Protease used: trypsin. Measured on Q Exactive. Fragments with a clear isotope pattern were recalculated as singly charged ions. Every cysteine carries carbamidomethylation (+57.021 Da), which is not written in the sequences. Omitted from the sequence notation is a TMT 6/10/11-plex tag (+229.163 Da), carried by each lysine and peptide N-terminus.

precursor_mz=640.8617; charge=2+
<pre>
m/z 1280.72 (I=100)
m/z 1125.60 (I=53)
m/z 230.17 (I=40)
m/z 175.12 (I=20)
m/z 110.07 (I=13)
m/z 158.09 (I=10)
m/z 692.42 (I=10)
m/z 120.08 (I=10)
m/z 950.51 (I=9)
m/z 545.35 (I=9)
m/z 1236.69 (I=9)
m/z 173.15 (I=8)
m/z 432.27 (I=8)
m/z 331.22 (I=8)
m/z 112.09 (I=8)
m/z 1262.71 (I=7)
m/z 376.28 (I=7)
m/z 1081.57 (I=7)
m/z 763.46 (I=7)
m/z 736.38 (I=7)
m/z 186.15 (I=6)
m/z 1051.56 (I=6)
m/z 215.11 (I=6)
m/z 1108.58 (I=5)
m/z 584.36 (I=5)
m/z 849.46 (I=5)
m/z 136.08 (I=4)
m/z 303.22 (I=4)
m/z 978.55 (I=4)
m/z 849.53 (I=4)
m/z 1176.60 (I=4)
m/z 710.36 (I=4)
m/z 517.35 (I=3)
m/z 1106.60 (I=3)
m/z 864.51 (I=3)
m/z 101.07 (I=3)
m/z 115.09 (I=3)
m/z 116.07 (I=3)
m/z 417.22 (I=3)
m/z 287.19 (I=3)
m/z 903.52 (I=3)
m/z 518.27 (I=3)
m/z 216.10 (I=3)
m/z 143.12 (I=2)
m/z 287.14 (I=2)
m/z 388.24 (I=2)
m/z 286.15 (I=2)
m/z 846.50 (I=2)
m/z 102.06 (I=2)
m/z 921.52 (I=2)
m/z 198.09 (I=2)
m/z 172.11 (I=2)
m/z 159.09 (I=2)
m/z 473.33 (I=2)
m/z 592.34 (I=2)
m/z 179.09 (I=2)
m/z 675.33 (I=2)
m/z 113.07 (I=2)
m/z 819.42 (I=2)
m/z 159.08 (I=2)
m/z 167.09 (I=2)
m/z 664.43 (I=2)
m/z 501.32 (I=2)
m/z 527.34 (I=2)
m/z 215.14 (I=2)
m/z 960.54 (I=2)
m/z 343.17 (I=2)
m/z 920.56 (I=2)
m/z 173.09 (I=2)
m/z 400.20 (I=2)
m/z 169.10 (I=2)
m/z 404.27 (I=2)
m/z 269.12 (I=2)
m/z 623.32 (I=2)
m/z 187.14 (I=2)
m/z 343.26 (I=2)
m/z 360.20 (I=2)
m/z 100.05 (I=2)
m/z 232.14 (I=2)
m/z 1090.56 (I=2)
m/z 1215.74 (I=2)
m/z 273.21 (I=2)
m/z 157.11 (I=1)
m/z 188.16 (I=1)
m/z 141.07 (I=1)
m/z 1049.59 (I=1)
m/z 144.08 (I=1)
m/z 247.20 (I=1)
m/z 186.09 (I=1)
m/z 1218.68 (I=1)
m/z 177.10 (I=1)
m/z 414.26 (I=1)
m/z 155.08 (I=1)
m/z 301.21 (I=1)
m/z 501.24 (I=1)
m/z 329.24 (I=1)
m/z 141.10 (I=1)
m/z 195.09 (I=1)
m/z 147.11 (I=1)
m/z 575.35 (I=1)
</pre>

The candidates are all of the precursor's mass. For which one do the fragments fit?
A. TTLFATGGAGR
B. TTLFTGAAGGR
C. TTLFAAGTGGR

Candidate A, TTLFATGGAGR. Matches among the b and y ions: 17 for A, 13 for B and 13 for C.

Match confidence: confident
Explained peaks:
* 175.12 = y1
* 232.14 = y2
* 360.20 = y4
* 417.22 = y5
* 518.27 = y6
* 736.38 = y8
* 849.46 = y9
* 950.51 = y10
* 331.22 = b1
* 432.27 = b2
* 545.35 = b3
* 692.42 = b4
* 763.46 = b5
* 864.51 = b6
* 921.52 = b7
* 978.55 = b8
* 1049.59 = b9
* 157.11 = y1-H2O
* 158.09 = y1-NH3
* 215.11 = y2-NH3
* 286.15 = y3-NH3
* 343.17 = y4-NH3
* 400.20 = y5-NH3
* 501.24 = y6-NH3
* 414.26 = b2-H2O
* 527.34 = b3-H2O
* 846.50 = b6-H2O
* 903.52 = b7-H2O
* 960.54 = b8-H2O
* 303.22 = a1
* 404.27 = a2
* 517.35 = a3
* 664.43 = a4
* 1280.72 = prec
* 186.09 = int. GGA
* 198.09 = int. TGG-H2O
* 216.10 = int. TGG
* 287.14 = int. ATGG
* 112.09 = imm(R-NH3)
* 120.08 = imm(F)
* 230.17 = whole tag